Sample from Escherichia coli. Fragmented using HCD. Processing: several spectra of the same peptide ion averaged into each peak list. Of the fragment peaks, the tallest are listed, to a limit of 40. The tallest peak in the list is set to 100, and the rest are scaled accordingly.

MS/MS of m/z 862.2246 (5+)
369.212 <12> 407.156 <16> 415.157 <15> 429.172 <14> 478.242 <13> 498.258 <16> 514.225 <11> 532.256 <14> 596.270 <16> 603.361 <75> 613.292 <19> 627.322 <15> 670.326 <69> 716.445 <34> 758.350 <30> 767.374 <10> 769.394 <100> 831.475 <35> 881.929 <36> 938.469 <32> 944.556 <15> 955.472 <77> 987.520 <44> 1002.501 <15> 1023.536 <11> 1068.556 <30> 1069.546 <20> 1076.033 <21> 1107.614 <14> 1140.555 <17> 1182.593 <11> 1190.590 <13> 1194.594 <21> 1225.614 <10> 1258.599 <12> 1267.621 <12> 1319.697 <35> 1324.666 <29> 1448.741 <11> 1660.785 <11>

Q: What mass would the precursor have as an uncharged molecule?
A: The expression (m/z − 1.00728) × 5 evaluates to 4306.087 Da.

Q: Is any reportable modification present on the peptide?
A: Yes, it is modified: carbamidomethylation on C34.

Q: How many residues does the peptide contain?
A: It has 37 residues.

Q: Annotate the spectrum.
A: 532.256 = y4 | 758.350 = y6 | 767.374 = y12++ | 881.929 = y14++ | 938.469 = y15++ | 1002.501 = y16++ | 1076.033 = y17++ | 1140.555 = y18++ | 1225.614 = y20++ | 1324.666 = y22++ | 670.326 = b7 | 769.394 = b8 | 955.472 = b9 | 478.242 = b9++ | 1068.556 = b10 | 1182.593 = b11 | 627.322 = b12++ | 1267.621 = y21-NH3++ | 369.212 = int(PTAV) | 407.156 = int(NEY) | 429.172 = int(NANE) | 498.258 = int(PTAVE) | 1069.546 = b10 isotope

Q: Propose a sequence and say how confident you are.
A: RLGGNGDVWLNANEYPTAVEFQLTQQTLNRYPEC[Carbamidomethyl]QPK [very high]

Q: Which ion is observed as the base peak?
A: The signal at m/z 769.394 is annotated b8: the first 8 residues (RLGGNGDV), charge 1+.

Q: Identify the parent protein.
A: Histidinol-phosphate aminotransferase (hisC, P06986), residues 25 to 61.

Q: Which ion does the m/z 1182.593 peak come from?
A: The peak at m/z 1182.593 is b11: the first 11 residues (RLGGNGDVWLN), charge 1+.